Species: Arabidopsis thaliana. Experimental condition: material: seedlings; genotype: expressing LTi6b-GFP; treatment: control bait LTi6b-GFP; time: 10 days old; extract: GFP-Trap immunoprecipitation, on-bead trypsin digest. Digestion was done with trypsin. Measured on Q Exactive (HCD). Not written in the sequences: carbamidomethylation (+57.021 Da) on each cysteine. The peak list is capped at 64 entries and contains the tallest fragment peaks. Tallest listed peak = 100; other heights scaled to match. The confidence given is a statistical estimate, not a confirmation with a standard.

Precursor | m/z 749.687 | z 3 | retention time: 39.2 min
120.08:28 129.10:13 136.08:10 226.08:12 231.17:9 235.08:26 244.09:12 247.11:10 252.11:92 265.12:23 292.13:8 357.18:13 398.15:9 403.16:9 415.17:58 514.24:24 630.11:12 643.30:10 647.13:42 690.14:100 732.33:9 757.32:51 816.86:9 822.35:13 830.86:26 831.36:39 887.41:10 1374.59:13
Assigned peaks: 120.08 imm F, 136.08 imm Y, 226.08 int(EN-H2O), 231.17 y2, 235.08 b2-NH3, 244.09 int(EN), 252.11 b2, 357.18 int(INE), 398.15 b3-NH3, 415.17 b3, 514.24 b4, 757.32 b7, 822.35 b15-NH3++, 830.86 b15++, 831.36 b15++ 13C, 887.41 b16++
What it could be: {"NHYVEGGDAGNRENFINELV": "90%"}
Chemical formula: C96H143N29O34
Monoisotopic mass: 2246.0352 Da
Explained intensity: 63%
Cleavage: one end was not made by the enzyme
Stretches of unproven order: N1-H2, E5-G7, D8-F15, N17-E18, L19-V20